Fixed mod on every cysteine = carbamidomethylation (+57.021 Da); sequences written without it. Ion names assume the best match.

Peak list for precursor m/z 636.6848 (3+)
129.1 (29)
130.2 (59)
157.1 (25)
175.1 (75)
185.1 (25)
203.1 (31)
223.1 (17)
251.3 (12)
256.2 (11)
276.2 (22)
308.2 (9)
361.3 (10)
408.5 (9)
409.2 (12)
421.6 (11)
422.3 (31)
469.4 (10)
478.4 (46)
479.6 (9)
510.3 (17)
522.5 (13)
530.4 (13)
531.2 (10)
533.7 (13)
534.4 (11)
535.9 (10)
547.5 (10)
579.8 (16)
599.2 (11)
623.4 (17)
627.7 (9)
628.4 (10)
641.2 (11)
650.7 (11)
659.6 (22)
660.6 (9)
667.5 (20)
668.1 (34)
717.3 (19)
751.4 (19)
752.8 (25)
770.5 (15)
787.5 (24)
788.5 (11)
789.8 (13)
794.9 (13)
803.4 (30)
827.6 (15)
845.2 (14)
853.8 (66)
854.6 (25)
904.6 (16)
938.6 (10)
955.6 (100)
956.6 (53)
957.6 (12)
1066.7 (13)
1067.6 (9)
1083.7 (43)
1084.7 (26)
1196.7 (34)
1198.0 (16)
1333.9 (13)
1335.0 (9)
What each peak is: {"530.4": "y4", "659.6": "y5 +E", "787.5": "y6 +Q", "955.6": "y8 +PA", "478.4": "y8++", "1083.7": "y9 +Q", "1196.7": "y10 +I", "599.2": "y10++", "1333.9": "y11 +H", "667.5": "y11++", "752.8": "y13++ +AV", "535.9": "y14+++ +T", "853.8": "y15++ +T", "203.1": "b2 +TT", "129.1": "y1-H2O", "130.2": "y1-NH3", "770.5": "y6-NH3", "938.6": "y8-NH3", "1066.7": "y9-NH3", "185.1": "b2-H2O", "175.1": "a2", "276.2": "a3", "803.4": "b15++ or y14++", "660.6": "y5 isotope", "788.5": "y6 isotope", "956.6": "y8 isotope", "1067.6": "y9-NH3 isotope", "1084.7": "y9 isotope", "1335.0": "y11 isotope"}
Peptide call: TTTTAVHIQPAQEQVRK, almost certain
Molecular formula: C81H138N26O27
Calculated monoisotopic mass: 1907.0225 Da
Mass error: +5.3 ppm
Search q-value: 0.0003
From protein: Titin (TTN, Q8WZ42)
Protein's organism: Homo sapiens
Residues the ladder does not order: A5-V6, P10-A11, Q14-K17

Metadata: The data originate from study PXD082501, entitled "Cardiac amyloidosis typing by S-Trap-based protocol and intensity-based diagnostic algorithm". Biological source: Homo sapiens. The proteins underwent trypsin digestion. Spectra were acquired by HCD fragmentation; the instrument was Orbitrap Fusion. Fragment masses are of low resolution, good to about 0.5 m/z.